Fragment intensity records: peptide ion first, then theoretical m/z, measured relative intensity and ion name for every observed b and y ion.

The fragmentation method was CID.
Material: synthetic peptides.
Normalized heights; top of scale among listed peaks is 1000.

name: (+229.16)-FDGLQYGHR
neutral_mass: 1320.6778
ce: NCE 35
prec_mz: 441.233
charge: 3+
mzs: [953.4930,790.4297,662.3711,660.3212,574.2903,549.2870,532.2626,492.2656,415.7170,387.2063,377.2386,369.1993,330.6642,312.1779,266.6350,185.1033,175.1190,156.5926]
intensities: [10,270,580,200,80,810,1000,140,190,30,20,540,110,80,170,20,90,10]
ann: ["b6","b5","b4","y5","b8^2","b3","y4","b2","y7^2","y6^2","b1","y3","y5^2","y2","y4^2","y3^2","y1","y2^2"]

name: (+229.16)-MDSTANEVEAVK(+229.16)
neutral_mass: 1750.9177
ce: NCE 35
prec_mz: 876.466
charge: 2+
mzs: [1391.7216,1376.6565,1277.5881,1276.6946,1206.5510,1189.6626,1088.6149,1077.5084,1017.5778,978.4400,903.5349,849.3974,774.4922,735.3544,675.4238,664.3173,595.3349,563.2697,546.3813,476.2376,475.3441,376.2757,361.2107]
intensities: [220,490,800,740,580,210,240,370,300,650,150,250,500,290,450,230,20,180,620,1000,300,710,130]
ann: ["y11","b11","b10","y10","b9","y9","y8","b8","y7","b7","y6","b6","y5","b5","y4","b4","y9^2","b3","y3","b2","y2","y1","b1"]

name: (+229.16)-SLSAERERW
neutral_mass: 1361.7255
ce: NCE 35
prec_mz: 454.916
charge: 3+
mzs: [717.3980,588.3555,579.8251,517.3184,501.7745,490.2408,437.2532,430.2863,361.1983,323.6746]
intensities: [375,500,250,375,1000,250,375,375,375,625]
ann: ["b5","b4","b8^2","b3","b7^2","y3","b6^2","b2","y2","y4^2"]

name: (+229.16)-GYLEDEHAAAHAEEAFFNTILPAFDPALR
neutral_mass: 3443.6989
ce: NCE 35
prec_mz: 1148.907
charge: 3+
mzs: [1823.8397,1821.9534,1752.8026,1692.9108,1635.8009,1623.7600,1621.8737,1543.7404,1498.2329,1494.7175,1474.8053,1437.7004,1423.6804,1377.1696,1364.1663,1328.6477,1327.7368,1319.6561,1286.6215,1280.1213,1255.1348,1223.5792,1215.5844,1213.6940,1186.6053,1167.0372,1116.5134,1115.5682,1112.6462,1080.0497,1073.5101,1059.4919,1011.5202,999.5622,985.9577,976.0016,936.4512,912.4235,911.4803,886.4781,876.9050,846.9590,812.3837,807.4086,789.4254,747.8624,737.9062,718.3882,712.3438,692.3817,643.8144,608.2958,571.3198,563.3391,556.8268,537.2587,456.2929]
intensities: [44,15,29,59,59,103,74,15,29,59,132,29,74,29,103,162,162,74,103,1000,74,471,500,103,29,191,309,74,147,59,59,279,15,397,177,15,118,618,29,971,250,29,162,191,44,59,15,29,132,59,88,74,59,29,15,44,515]
ann: ["b15","y16","b14","y15","b28^2","b13","y14","b26^2","y27^2","b12","y13","b24^2","b11","y25^2","b23^2","b22^2","y12","y24^2","b10","b21^2","y23^2","b20^2","b9","y11","y22^2","b19^2","b18^2","y20^2","y10","y19^2","b7","b17^2","y18^2","y9","b16^2","y17^2","b6","b15^2","y16^2","y8","b14^2","y15^2","b13^2","b5","y7","b12^2","y13^2","y6","b11^2","b4","b10^2","b9^2","y5","b3","y10^2","b7^2","y4"]

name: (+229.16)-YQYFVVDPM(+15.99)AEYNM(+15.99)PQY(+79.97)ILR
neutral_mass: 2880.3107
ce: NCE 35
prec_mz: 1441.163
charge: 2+
mzs: [1951.8330,1865.8617,1852.7645,1737.7375,1640.6848,1588.7555,1493.6494,1388.6758,1293.5697,1144.5876,1130.5063,1029.5607,1016.4635,930.4922,869.4281,831.4238,684.3555,521.2921]
intensities: [20,20,40,320,60,30,20,20,40,1000,20,150,20,140,60,100,60,30]
ann: ["y15","b13","y14","y13","y12","b11","y11","b9","y9","b7","y8","b6","y7","b5","y6","b4","b3","b2"]

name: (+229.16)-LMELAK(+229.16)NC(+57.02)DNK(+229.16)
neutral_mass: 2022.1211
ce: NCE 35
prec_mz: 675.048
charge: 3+
mzs: [1533.8169,1236.6771,1144.7164,879.4192,840.9443,824.4336,787.4586,775.4241,767.4121,765.3763,716.4214,710.9028,709.8986,654.3607,629.8833,618.8422,605.3456,603.3373,572.8619,490.3187,474.2948,376.2757,343.2543]
intensities: [10,10,10,130,450,150,70,130,1000,70,90,250,70,190,110,140,60,180,190,530,90,50,110]
ann: ["b9","y6","b6","y5","y10^2","b10^2","b5","y9^2","b9^2","y4","b4","y8^2","b8^2","y7^2","b7^2","y6^2","y3","b3","b6^2","y2","b2","y1","b1"]

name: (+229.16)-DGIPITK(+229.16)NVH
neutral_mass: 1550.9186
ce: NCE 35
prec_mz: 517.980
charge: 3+
mzs: [827.4937,726.4460,725.4395,698.9318,649.3976,604.3716,592.3762,575.8609,402.2186,369.1881,363.7266,345.1971,255.1452,156.0768]
intensities: [20,30,50,1000,370,20,120,10,40,20,20,20,10,60]
ann: ["y5","y4","b5","b9^2","b8^2","y9^2","b7^2","y8^2","b2","y3","y4^2","b1","y2","y1"]

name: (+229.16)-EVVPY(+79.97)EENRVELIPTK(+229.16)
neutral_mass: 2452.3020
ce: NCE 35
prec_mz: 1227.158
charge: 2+
mzs: [1996.0354,1976.9932,1896.9669,1879.9404,1799.9142,1766.8563,1653.7723,1556.8845,1524.7297,1427.8419,1425.6613,1298.7993,1269.5602,1184.7565,1155.5172,1048.0555,1039.5240,1028.6553,1026.4746,998.5213,948.9871,940.4738,929.5869,900.4608,897.4321,883.9318,827.3898,800.5443,687.4603,654.4024,649.9033,574.3762,557.3496,477.3234,458.2812,376.2757,359.2128]
intensities: [50,10,330,830,390,90,150,40,50,50,60,110,20,70,120,100,30,40,50,120,190,90,80,60,20,30,10,130,130,30,30,1000,500,30,210,110,50]
ann: ["y14","b14","y13","b13","y12","b12","b11","y11","b10","y10","b9","y9","b8","y8","b7","y15^2","b15^2","y7","b6","y14^2","y13^2","b13^2","y6","y12^2","b5","b12^2","b11^2","y5","y4","b4","y9^2","y3","b3","y2","b2","y1","b1"]